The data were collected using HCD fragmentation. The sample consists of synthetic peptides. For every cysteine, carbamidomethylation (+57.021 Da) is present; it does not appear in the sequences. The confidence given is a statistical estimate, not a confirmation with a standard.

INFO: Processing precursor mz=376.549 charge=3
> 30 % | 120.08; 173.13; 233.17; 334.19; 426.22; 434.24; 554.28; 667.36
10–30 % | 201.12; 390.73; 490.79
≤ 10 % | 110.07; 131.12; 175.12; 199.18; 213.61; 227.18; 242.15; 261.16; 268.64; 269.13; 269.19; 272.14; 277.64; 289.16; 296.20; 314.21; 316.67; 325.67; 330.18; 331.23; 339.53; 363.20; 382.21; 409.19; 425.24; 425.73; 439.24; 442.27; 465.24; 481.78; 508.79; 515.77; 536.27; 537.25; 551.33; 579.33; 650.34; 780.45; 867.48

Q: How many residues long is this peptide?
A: Its length is 9 residues.

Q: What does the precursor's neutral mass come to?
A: A neutral mass of 1126.625 Da follows from (m/z − 1.00728) × 3.

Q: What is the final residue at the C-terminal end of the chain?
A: R = arginine.

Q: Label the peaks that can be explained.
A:
* 175.12 = y1 +R
* 289.16 = y2 +N
* 426.22 = y3 +H
* 213.61 = y3^2
* 554.28 = y4 +Q
* 277.64 = y4^2
* 667.36 = y5 +L
* 334.19 = y5^2
* 780.45 = y6 +L
* 390.73 = y6^2
* 867.48 = y7 +S
* 434.24 = y7^2
* 490.79 = y8^2 +I
* 261.16 = b2 +FI
* 272.14 = y2-NH3
* 409.19 = y3-NH3
* 536.27 = y4-H2O
* 537.25 = y4-NH3
* 269.13 = y4-NH3^2
* 650.34 = y5-NH3
* 325.67 = y5-NH3^2
* 382.21 = y6-NH3^2
* 425.24 = y7-H2O^2
* 425.73 = y7-NH3^2
* 481.78 = y8-H2O^2
* 330.18 = b3-H2O
* 233.17 = a2
* 173.13 = int. IS-CO
* 199.18 = int. LL-CO
* 201.12 = int. IS
* 227.18 = int. LL
* 242.15 = int. LQ
* 296.20 = int. ISL-H2O
* 314.21 = int. ISL
* 442.27 = int. SLLQ
* 110.07 = imm H
* 120.08 = imm F

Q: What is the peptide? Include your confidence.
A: FISLLQHNR (prob. 99%)